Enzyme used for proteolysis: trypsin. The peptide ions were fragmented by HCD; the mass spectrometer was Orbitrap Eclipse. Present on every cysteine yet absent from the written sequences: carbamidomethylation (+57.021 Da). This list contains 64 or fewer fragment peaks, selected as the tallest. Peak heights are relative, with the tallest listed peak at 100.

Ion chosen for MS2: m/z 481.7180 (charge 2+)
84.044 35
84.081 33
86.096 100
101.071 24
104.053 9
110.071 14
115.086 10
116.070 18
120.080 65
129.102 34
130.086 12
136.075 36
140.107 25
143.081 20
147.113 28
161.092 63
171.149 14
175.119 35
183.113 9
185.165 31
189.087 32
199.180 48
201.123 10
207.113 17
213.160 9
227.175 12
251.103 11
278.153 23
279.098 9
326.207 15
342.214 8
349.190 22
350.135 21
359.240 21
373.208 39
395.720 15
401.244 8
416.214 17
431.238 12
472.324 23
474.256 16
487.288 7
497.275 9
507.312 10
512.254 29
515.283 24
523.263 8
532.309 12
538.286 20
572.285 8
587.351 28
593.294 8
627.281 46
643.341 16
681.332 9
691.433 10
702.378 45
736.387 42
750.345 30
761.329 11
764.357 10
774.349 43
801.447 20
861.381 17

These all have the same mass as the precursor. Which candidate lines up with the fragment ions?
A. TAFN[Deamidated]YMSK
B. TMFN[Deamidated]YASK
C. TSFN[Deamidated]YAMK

Answer: C
The counts of b and y ions that match are 2 for A, 2 for B and 8 for C.

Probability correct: 0.99
Annotation: 120.08: imm(F), 161.09: a2, 627.28: y5, 774.35: y6, 136.08: imm(Y), 129.10: y1-H2O, 84.08: imm(K-NH3), 189.09: b2, 512.25: y4, 147.11: y1, 278.15: y2, 349.19: y3, 350.14: int(SFN[Deamidated]), 861.38: y7, 130.09: y1-NH3, 104.05: imm(M)